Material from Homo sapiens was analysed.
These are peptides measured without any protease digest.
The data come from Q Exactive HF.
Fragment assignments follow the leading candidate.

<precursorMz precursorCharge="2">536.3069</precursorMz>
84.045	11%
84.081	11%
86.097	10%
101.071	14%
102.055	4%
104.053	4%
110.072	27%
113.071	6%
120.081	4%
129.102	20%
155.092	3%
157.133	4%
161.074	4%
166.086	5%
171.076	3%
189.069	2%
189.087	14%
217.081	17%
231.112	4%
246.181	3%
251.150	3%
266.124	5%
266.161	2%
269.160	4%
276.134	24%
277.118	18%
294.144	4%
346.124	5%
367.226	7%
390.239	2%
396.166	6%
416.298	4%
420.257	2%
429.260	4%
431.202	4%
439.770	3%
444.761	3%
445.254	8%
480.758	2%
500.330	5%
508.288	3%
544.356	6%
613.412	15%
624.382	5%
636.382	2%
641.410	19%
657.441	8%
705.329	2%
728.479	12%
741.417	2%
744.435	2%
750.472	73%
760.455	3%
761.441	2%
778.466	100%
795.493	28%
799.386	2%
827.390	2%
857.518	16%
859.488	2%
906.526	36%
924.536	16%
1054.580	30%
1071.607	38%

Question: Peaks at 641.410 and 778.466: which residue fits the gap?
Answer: They sit 137.056 apart, and that matches histidine (H) (residue mass 137.059).

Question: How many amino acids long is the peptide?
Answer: 9 residues long.

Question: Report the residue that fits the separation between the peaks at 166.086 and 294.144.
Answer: A residue mass of 128.059, that of glutamine (Q), matches the observed gap of 128.058.

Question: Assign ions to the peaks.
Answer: 166.09 [y1 +F], 294.14 [y2 +Q], 431.20 [y3 +H], 429.26 [b4], 641.41 [b6 +VL], 778.47 [b7 +H], 906.53 [b8 +Q], 276.13 [y2-H2O], 277.12 [y2-NH3], 624.38 [b6-NH3], 760.46 [b7-H2O], 761.44 [b7-NH3], 444.76 [b8-H2O++], 445.25 [b8-NH3++], 613.41 [a6], 750.47 [a7], 1071.61 [prec], 84.05 [immonium Q-NH3], 84.08 [immonium K-NH3], 86.10 [immonium L/I], 101.07 [immonium Q], 110.07 [immonium H], 120.08 [immonium F]

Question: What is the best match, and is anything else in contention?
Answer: KSRGVLHQF 0.99

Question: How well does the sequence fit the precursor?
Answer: Error in ppm: +0.7 (calculated m/z 536.3065).

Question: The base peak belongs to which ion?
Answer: m/z 778.466 corresponds to b7, i.e. the first 7 residues (KSRGVLH), charge 1+.

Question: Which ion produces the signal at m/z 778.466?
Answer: m/z 778.466 corresponds to b7, i.e. the first 7 residues (KSRGVLH), charge 1+.

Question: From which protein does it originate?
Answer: Adenylate kinase 4, mitochondrial (AK4, P27144), residues 186 to 194.